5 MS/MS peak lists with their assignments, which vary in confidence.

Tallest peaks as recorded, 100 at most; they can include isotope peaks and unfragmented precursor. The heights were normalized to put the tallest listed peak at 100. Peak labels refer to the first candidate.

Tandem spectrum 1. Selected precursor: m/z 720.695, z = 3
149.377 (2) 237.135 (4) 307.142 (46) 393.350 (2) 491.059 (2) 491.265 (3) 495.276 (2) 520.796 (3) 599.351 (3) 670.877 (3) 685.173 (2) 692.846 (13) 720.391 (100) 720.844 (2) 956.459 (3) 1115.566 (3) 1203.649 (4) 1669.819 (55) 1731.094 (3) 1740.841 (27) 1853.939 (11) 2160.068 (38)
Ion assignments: {"307.142": "y2 +C(cam)K", "491.265": "y4 +AI", "599.351": "b5", "520.796": "b9++", "692.846": "b12++ +NDD", "1669.819": "b15 +VAD", "1740.841": "b16 +A", "1853.939": "b17 +I", "2160.068": "prec"}
Potential peptides:
1. IRSEIVRADNDDVADAIC(cam)K (fairly confident)
Formula: C88H150N28O33S
Stretches of unproven order: I1-I5, V6-D9, N10-D12, V13-D15, C18-K19

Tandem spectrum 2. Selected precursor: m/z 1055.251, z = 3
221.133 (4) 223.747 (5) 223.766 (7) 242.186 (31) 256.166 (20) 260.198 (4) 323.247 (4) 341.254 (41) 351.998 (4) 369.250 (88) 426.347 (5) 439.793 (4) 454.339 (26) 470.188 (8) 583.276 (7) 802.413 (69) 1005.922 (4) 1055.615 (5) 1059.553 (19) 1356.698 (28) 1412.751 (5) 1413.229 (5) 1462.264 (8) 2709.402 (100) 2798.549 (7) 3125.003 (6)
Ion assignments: {"260.198": "y2 +LK", "802.413": "y7", "1059.553": "y10 +GSI", "242.186": "b2 +IK", "341.254": "b3 +V", "454.339": "b4 +L", "323.247": "b3-H2O", "426.347": "a4", "470.188": "int. PADAD", "583.276": "int. PADADI"}
Potential peptides:
1. IKVLPADADINIDSIVEGLKGSIPQGMELK (tentative)

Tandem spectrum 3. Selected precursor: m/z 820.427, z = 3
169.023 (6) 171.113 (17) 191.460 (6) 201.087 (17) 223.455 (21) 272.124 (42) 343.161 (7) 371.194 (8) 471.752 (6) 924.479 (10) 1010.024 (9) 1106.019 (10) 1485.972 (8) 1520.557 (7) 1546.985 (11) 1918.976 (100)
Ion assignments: {"1918.976": "y17", "171.113": "b2 +AV", "371.194": "b4 +AE", "201.087": "int. AE", "272.124": "int. AEA"}
Potential peptides:
1. AVAEAVPELEPLREYLASEGTSK (tentative)

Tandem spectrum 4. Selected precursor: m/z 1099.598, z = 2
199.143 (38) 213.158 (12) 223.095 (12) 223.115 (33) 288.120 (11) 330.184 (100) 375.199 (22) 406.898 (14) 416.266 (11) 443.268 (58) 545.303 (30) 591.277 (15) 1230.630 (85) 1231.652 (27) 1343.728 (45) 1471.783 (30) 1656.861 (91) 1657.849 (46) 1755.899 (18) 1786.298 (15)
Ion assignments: {"375.199": "y3 +AER", "545.303": "y5 +AV", "1230.630": "y12", "1343.728": "y13 +L", "1471.783": "y15 +GA", "1656.861": "y17 +GQ", "199.143": "b2 +VV", "330.184": "b3 +M", "443.268": "b4 +L", "213.158": "int. LV", "288.120": "int. ATD"}
Potential peptides:
1. VVMLVGQGALGATDEVIAVAER (fairly confident)
Formula: C95H164N26O31S
Stretches of unproven order: G6-Q7, G8-A9, G11-I17, A18-V19, A20-R22

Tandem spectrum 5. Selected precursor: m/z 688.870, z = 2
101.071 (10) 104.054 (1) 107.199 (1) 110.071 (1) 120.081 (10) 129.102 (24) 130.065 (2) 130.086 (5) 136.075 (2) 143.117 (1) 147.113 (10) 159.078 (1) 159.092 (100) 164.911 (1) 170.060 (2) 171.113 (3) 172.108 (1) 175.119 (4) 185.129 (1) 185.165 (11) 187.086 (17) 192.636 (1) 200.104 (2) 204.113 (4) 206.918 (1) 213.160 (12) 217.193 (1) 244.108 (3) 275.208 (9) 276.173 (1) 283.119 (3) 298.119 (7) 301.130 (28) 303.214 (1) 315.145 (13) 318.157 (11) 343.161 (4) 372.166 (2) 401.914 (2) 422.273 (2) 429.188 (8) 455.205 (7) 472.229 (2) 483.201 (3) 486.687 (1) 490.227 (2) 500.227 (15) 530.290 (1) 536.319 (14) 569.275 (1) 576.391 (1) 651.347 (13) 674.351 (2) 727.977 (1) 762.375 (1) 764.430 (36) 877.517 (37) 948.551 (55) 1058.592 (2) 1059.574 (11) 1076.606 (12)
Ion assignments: {"147.113": "y1 +K", "275.208": "y2 +K", "422.273": "y3 +F", "536.319": "y4 +N", "651.347": "y5 +D", "764.430": "y6 +L", "877.517": "y7 +I", "948.551": "y8 +A", "1076.606": "y9 +Q", "301.130": "b3 +GGW", "429.188": "b4 +Q", "500.227": "b5 +A", "129.102": "y1-H2O", "130.086": "y1-NH3", "1058.592": "y9-H2O", "1059.574": "y9-NH3", "530.290": "y9-NH3++", "283.119": "b3-H2O", "483.201": "b5-NH3", "472.229": "a5", "172.108": "int. QA-CO", "185.129": "int. AI", "200.104": "int. QA", "244.108": "int. GW", "276.173": "int. FK", "315.145": "int. WQ", "343.161": "int. LDN", "372.166": "int. GWQ", "490.227": "int. LDNF", "101.071": "immonium Q", "120.081": "immonium F", "159.092": "immonium W"}
Potential peptides:
1. GGWQAILDNFKK (confident)
Formula: C64H97N17O17
Stretches of unproven order: G1-W3

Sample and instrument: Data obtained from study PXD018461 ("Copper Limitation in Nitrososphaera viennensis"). Taxon: Nitrososphaera viennensis EN76. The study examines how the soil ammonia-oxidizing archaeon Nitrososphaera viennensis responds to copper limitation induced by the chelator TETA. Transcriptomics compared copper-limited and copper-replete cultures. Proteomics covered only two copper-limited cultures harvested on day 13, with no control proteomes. Proteins were subjected to digestion with trypsin. The spectra were recorded on Q Exactive Plus. The software merged each recognised isotope cluster into one peak at charge 1.